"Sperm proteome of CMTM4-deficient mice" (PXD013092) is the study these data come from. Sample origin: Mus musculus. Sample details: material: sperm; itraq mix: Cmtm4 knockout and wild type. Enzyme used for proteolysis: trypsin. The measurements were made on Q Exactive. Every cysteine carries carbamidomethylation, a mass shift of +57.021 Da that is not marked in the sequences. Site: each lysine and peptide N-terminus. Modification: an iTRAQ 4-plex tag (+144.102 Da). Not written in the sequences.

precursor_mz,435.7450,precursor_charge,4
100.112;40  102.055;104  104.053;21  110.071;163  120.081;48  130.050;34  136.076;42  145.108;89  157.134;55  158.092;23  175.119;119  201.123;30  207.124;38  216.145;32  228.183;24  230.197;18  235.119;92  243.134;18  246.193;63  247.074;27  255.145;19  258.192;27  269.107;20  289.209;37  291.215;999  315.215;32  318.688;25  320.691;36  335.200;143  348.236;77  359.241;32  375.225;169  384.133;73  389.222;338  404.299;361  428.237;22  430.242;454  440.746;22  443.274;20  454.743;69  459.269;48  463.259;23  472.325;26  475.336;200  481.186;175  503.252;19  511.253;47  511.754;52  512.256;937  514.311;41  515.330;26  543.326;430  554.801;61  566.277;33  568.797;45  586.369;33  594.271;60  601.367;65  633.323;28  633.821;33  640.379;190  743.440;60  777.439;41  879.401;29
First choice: AVDIPHMDIEALK, 99%
Error: -1.3 ppm | Matched intensity: 76% | Bond coverage: 12 of 12 | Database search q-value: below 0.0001 | From protein: Large ribosomal subunit protein uL1 (Rpl10a, P53026) | Residues: 79-91 | Species: Mus musculus | Observed mass: 1738.951 Da
Labelled peaks:
102.055: immonium E
104.053: immonium M
110.071: immonium H
145.108: whole tag
207.124: PH-CO internal
216.145: b1+
235.119: PH internal
243.134: IE internal
247.074: MD internal
269.107: HM internal
291.215: y1+
315.215: b2+
384.133: HMD internal
389.222: b6++
404.299: y2+
430.242: b3+
454.743: b7++
475.336: y3+
481.186: PHMD internal
503.252: b8-H2O++
512.256: b8++
515.330: a4+
543.326: b4+
568.797: b9++
586.369: y4-H2O+
594.271: PHMDI internal
633.323: b10++
633.821: b10++ 13C
640.379: b5+
777.439: b6+